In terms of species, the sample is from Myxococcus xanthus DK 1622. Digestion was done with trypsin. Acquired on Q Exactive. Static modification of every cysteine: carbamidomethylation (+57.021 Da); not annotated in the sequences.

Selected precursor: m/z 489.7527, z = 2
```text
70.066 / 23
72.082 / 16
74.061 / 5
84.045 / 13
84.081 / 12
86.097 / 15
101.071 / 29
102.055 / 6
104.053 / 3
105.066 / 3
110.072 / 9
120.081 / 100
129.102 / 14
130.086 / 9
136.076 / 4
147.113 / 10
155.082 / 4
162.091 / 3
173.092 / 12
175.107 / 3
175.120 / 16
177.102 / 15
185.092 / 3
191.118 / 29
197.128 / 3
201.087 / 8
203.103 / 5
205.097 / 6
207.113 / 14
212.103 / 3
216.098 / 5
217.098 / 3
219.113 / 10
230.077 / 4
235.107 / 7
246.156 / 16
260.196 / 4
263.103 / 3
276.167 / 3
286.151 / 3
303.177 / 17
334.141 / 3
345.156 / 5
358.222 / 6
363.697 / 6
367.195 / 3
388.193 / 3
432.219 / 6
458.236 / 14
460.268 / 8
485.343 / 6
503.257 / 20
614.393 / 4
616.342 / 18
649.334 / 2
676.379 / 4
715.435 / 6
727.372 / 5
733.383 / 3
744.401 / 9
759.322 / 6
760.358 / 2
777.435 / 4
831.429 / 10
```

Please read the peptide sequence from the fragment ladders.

The neutral mass calculated from the precursor m/z 489.7527 and charge 2+ is 977.491 Da.

y ladder from the C-terminus, baseline water + proton = 19.018:
y1 175.120: +156.102 = R
y2 303.177: +128.057 = Q
y3 432.219: +129.042 = E
y4 503.257: +71.038 = A
y5 616.342: +113.085 = L/I
y6 744.401: +128.059 = Q
y7 831.429: +87.028 = S
Delta mass, final y ion to intact peptide (MH+): 147.07 = F

We match the spectrum to FSQLAEQR, calculated mass 977.493 Da. The ladders do not distinguish L from I.

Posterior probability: 0.99
Peak assignments:
mz,ion
175.120,y1
303.177,y2
432.219,y3
503.257,y4
616.342,y5
744.401,y6
831.429,y7
235.107,b2
286.151,y2-NH3
727.372,y6-NH3
363.697,y6-H2O++
217.098,b2-H2O
345.156,b3-H2O
458.236,b4-H2O
207.113,a2
173.092,internal-AE-CO
201.087,internal-AE
216.098,internal-SQ
84.045,imm(E-H2O)
86.097,imm(L/I)
101.071,imm(Q)
102.055,imm(E)
120.081,imm(F)